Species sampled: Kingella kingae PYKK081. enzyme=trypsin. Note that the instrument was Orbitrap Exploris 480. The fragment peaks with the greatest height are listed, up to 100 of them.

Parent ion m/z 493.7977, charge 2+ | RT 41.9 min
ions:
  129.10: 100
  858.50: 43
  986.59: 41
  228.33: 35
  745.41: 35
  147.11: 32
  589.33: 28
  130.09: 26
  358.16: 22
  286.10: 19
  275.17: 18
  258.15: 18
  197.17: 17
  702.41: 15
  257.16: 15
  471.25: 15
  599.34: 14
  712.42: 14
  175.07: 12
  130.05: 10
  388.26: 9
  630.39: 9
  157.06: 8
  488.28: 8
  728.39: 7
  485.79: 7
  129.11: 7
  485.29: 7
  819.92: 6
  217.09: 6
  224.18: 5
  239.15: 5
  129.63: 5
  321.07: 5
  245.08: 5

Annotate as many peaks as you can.
147.11 = y1 +K, 275.17 = y2 +Q, 388.26 = y3 +L, 630.39 = y5 +EL, 745.41 = y6 +D, 858.50 = y7 +L, 599.34 = b5, 712.42 = b6 +L, 129.10 = y1-H2O, 130.09 = y1-NH3, 257.16 = y2-H2O, 258.15 = y2-NH3, 728.39 = y6-NH3, 224.18 = b2-H2O, 485.29 = p-NH3++, 986.59 = p, 358.16 = int(LDE), 471.25 = int(LDEL), 485.79 = p-NH3++ 13C

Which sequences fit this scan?
1) KLDELLQK, probability 99%

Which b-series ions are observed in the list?
b5 and b6.

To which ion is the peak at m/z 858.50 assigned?
Ion: y7. m/z: 858.50. Corresponds to the last 7 residues (LDELLQK), charge 1+.